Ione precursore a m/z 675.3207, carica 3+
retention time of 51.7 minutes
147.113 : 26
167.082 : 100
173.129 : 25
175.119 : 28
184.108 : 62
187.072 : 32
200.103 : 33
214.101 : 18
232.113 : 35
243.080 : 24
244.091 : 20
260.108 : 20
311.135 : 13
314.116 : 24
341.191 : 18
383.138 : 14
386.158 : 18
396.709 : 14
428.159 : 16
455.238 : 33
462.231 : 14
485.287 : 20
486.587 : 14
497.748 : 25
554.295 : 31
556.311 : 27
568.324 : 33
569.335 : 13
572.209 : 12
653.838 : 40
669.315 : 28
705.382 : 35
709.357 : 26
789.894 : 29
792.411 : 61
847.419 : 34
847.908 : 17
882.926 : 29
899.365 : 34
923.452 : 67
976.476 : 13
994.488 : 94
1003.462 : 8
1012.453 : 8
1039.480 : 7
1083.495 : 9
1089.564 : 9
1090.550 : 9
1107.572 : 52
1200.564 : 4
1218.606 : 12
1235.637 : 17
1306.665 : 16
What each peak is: 147.11 = y1 +K; 341.19 = y3 +GH; 455.24 = y4 +N; 568.32 = y5 +L; 705.38 = y6 +H; 792.41 = y7 +S; 396.71 = y7^2; 923.45 = y8 +M; 462.23 = y8^2; 994.49 = y9 +A; 497.75 = y9^2; 1107.57 = y10 +L; 554.30 = y10^2; 1235.64 = y11 +Q; 1306.67 = y12 +A; 653.84 = y12^2; 789.89 = y15^2 +GSQ; 847.42 = y16^2 +D; 882.93 = y17^2 +A; 260.11 = b2 +QM; 976.48 = y9-H2O; 1089.56 = y10-H2O; 1090.55 = y10-NH3; 1218.61 = y11-NH3; 709.36 = y13-NH3^2; 243.08 = b2-NH3; 314.12 = b3-NH3; 428.16 = b4-H2O; 572.21 = b6-H2O; 899.37 = b9-H2O; 1012.45 = b10-H2O; 1083.50 = b11-H2O; 232.11 = a2; 669.32 = parent-H2O^3; 187.07 = int(AD); 200.10 = int(QA); 244.09 = int(ADG)
Rank 1: QMADGSQAQLAMSHLNGHK (prob. 99%)
Elemental formula: C82H134N28O28S2
Mass error: +1.9 ppm
Explained intensity: 73%
Cleavages seen: 14 of 18
Residues the ladder does not order: Q1-M2, G5-Q7, G17-H18

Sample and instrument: Source organism: Mus musculus. Sample details: material: nuclear extract; extract: GFP-trap immunoprecipitate. Digestion protease: trypsin. MS instrument: Q Exactive HF-X | fragmentation: HCD.